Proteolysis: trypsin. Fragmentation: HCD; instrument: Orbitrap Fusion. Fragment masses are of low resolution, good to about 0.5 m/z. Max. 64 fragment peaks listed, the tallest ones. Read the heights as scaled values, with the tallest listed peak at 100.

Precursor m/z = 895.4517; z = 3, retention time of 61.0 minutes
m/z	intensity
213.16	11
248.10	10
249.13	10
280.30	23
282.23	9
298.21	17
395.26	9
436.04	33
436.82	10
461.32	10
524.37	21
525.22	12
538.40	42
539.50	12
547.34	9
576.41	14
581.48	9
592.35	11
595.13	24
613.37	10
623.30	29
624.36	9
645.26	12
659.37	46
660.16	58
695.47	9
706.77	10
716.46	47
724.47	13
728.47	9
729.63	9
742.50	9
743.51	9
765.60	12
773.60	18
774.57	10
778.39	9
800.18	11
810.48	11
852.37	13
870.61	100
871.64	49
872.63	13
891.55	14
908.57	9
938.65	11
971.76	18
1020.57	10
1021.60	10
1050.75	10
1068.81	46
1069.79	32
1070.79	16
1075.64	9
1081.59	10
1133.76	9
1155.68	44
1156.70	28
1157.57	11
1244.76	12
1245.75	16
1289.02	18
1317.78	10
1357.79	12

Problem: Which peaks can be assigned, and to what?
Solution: 248.10 [y2 +TK]; 547.34 [y5 +AEV]; 773.60 [y7 +PE]; 870.61 [y8 +P]; 436.04 [y8++]; 971.76 [y9 +T]; 1068.81 [y10 +P]; 1155.68 [y11 +S]; 742.50 [y20+++]; 298.21 [b3 +PSL]; 461.32 [b4 +Y]; 576.41 [b5 +D]; 810.48 [b7 +AY]; 938.65 [b8 +Q]; 1075.64 [b9 +H]; 538.40 [b9++]; 595.13 [b10++ +I]; 1317.78 [b11 +E]; 765.60 [b13++ +LV]; 1050.75 [y10-H2O]; 280.30 [b3-H2O]; 800.18 [b14-H2O++]; 659.37 [b11++ or y6-NH3]; 774.57 [y7 iso1]; 871.64 [y8 iso1]; 1156.70 [y11 iso1]

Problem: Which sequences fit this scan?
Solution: PSLYDAYQHIELVSPTPPEAEVTK (prob. 0.99)

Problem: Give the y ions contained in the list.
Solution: y2, y5, y7, y8, y9, y10, y11 and y20.

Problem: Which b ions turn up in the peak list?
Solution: b3, b4, b5, b7, b8, b9, b10, b11 and b13.

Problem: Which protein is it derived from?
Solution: Diaminopimelate decarboxylase 2, chloroplastic (LYSA2, Q94A94), residues 385 to 408 (other genes whose proteins hold it: 2).